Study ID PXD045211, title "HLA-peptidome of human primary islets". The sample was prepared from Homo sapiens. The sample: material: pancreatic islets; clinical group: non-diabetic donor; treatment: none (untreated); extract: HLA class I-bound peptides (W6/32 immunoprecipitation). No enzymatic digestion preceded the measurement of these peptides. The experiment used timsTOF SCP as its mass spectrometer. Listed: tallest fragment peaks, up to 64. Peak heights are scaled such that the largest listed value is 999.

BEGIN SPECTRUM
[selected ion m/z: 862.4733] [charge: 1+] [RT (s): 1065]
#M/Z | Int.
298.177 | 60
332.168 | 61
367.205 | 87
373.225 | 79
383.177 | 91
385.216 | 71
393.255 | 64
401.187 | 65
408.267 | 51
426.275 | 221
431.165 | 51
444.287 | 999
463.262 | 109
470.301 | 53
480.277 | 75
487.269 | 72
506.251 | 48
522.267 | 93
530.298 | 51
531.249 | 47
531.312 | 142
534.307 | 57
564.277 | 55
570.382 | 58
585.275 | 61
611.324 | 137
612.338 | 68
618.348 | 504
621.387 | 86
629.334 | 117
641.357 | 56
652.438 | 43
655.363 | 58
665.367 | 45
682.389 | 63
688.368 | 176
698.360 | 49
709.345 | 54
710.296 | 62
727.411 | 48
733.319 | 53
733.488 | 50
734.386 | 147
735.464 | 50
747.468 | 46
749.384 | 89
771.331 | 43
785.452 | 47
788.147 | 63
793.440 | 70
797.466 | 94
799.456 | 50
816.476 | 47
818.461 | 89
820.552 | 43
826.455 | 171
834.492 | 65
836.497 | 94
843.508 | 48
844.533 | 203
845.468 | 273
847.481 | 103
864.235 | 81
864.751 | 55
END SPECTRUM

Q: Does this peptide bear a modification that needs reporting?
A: No, none to report.

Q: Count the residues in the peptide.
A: Peptide length = 8 residues.

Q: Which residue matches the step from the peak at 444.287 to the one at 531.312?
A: They sit 87.025 apart, and that matches serine (S) (residue mass 87.032).

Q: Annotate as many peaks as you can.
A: internal SPL = 298.177, b(3) = 332.168, b(4)-H2O = 401.187, y(4)-H2O = 426.275, y(4) = 444.287, y(5) = 531.312, b(6)-H2O = 611.324, b(6)-H2O isotope = 612.338, y(6) = 618.348, b(6) = 629.334, b(7)-H2O = 698.360, y(7) = 749.384, precursor-NH3 = 845.468

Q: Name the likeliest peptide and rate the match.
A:
- IMSSPLSK (confidence 99%)

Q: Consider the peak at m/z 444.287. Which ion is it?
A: m/z 444.287, ion y(4), the last 4 residues (PLSK), charge 1+.